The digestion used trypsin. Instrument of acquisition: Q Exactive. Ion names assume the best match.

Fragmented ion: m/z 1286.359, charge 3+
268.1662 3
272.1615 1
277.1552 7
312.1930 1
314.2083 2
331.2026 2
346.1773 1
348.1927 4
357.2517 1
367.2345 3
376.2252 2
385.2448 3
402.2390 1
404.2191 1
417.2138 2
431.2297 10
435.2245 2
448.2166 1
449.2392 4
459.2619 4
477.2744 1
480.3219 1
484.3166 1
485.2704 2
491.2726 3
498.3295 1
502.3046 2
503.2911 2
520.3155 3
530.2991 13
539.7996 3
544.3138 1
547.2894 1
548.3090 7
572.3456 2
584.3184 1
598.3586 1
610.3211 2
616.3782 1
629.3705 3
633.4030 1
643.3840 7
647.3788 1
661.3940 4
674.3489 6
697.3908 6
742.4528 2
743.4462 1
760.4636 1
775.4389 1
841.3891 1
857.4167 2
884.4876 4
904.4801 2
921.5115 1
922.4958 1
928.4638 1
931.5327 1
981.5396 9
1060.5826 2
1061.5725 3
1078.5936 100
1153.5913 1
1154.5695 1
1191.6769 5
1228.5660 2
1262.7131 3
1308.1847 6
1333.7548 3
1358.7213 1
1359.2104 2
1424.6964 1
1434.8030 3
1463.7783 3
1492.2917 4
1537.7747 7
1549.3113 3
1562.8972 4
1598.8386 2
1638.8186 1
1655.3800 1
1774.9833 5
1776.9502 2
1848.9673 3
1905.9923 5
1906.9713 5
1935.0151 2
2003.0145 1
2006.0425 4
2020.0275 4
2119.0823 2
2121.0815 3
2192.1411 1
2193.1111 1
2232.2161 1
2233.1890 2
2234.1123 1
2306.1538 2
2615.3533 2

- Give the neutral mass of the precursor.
  That works out to 3856.055 Da: (m/z − 1.00728) × 3.

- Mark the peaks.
  y10 at 1078.5936, b5-H2O at 530.2991, b4-H2O at 431.2297, y9 at 981.5396, b5 at 548.3090, b2 at 277.1552, b6-H2O at 643.3840, y6 at 674.3489, y25^2+ at 1308.1847, y17 at 1774.9833, y11 at 1191.6769, y19 at 2006.0425, y15 at 1562.8972, b3 at 348.1927, y29^2+ at 1492.2917, b4 at 449.2392, y8 at 884.4876, b6 at 661.3940, y30^2+ at 1549.3113, y12 at 1262.7131, internal LATV at 385.2448, a5 at 520.3155, y20 at 2121.0815, y10-NH3 at 1061.5725, y28^2+ at 1463.7783, internal GPL at 268.1662, y10^2+ at 539.7996, y14 at 1434.8030, y13 at 1333.7548, y9^2+ at 491.2726, internal PPPLP at 502.3046, y25 at 2615.3533, internal PLVNAD at 610.3211, b7-H2O at 742.4528, y22 at 2306.1538, y31^2+ at 1598.8386, internal TVI at 314.2083, y10-H2O at 1060.5826, y18 at 1935.0151, b9 at 931.5327, y22^2+ at 1153.5913, y32^2+ at 1655.3800, a6 at 633.4030, b7 at 760.4636, internal ATV at 272.1615, y26^2+ at 1358.7213, internal PLT at 312.1930

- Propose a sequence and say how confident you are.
  1) YLATVIVNGPLTPLVNADAC(cam)PDKTAAIPPPLPSSVER (confidence 0.99)

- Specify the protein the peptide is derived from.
  pyruvate carboxylase (BN1205_032410, V4YQK1), residues 686 to 722.